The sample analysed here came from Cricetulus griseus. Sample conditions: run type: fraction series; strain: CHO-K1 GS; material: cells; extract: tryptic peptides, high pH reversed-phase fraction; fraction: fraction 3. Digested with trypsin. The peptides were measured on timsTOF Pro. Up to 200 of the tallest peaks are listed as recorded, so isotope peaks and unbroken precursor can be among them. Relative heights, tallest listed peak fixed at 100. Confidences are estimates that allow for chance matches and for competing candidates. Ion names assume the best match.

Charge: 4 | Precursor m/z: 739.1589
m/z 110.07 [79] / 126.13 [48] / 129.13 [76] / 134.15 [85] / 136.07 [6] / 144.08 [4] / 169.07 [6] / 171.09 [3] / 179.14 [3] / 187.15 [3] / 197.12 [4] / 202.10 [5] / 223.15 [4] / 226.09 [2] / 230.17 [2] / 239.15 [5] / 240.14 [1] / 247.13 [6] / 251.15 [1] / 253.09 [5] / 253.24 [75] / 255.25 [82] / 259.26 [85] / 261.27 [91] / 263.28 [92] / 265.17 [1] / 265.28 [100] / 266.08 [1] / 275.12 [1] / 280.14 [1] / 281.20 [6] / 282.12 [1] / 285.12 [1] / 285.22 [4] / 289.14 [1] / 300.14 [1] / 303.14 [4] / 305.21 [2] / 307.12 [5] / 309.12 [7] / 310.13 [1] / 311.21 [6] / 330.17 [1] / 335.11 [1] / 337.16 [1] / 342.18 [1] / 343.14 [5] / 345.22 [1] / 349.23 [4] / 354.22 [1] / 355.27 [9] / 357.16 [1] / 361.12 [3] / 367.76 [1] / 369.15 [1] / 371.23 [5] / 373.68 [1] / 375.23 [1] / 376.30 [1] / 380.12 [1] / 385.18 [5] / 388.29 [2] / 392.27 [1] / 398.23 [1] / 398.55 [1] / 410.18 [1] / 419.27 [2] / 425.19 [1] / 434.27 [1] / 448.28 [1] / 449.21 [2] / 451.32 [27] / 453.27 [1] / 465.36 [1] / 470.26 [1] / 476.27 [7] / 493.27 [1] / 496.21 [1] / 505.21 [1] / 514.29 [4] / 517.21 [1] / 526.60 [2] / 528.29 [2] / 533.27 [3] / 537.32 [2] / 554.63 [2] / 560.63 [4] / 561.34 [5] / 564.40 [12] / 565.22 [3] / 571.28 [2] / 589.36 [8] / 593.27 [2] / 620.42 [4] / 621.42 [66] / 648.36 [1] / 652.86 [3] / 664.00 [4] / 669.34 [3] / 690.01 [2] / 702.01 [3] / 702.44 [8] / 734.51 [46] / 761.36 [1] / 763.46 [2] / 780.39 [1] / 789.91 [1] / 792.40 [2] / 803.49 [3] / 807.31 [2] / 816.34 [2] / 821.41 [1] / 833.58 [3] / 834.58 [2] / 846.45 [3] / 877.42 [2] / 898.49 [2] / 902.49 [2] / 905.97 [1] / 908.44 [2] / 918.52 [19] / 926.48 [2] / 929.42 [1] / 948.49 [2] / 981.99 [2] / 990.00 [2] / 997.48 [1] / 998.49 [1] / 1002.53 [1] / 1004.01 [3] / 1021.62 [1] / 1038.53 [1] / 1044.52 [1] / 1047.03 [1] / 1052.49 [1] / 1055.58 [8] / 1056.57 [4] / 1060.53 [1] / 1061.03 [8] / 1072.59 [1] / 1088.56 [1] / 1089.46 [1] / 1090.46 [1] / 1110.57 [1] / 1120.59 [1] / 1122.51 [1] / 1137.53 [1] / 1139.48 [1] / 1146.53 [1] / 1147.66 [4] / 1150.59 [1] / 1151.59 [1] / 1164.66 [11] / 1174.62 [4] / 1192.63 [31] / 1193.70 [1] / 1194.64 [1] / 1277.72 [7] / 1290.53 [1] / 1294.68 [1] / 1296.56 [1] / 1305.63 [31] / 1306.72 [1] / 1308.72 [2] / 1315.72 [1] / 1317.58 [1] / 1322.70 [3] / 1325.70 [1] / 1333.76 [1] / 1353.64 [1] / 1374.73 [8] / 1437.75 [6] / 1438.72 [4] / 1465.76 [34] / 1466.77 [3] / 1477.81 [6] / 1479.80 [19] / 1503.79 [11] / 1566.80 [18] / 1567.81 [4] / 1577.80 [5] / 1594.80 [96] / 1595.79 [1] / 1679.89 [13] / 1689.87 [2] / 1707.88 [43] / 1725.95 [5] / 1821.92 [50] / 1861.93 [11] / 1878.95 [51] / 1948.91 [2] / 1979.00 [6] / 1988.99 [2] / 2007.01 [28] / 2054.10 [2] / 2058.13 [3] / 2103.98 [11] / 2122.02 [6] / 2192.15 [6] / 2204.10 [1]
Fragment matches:
Imm-H: 110.07
tag reporter: 126.13
tag reporter: 129.13
tag reporter: 134.15
HH-CO internal: 247.13
DH internal: 253.09
HH internal: 275.12
cleaved tag: 305.21
y3++: 311.21
LTD internal: 330.17
y4++: 367.76
a2: 448.28
y1: 451.32
b2: 476.27
b7++: 528.29
y2: 564.40
b3: 589.36
y3: 621.42
b4: 702.44
y4: 734.51
b5: 803.49
y5: 833.58
y5 isotope: 834.58
b6: 918.52
b15++: 1004.01
b7-NH3: 1038.53
b16-NH3++: 1052.49
b7: 1055.58
b16++: 1061.03
b17++: 1110.57
b8-H2O: 1174.62
b8: 1192.63
a10: 1437.75
b10: 1465.76
b10 isotope: 1466.77
a11: 1566.80
a11 isotope: 1567.81
b11: 1594.80
b11 isotope: 1595.79
a12: 1679.89
b12-H2O: 1689.87
b12: 1707.88
b13: 1821.92
b14-NH3: 1861.93
b14: 1878.95
a15: 1979.00
b15-H2O: 1988.99
b15: 2007.01
b16-NH3: 2103.98
Call: (tmtpro)-NGLLTDHHIC(cam)EINGQNVIGLK(tmtpro) [secure]
Mods: a TMTpro tag on the N-terminus, carbamidomethylation on C10 and a TMTpro tag on K21; Formula: C116[13C]14H215N33[15N]4O38S; Theoretical neutral mass: 2952.6101 Da; Bonds covered: 18 of 20; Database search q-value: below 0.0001; Stretches of unproven order: N1-G2, I9-C10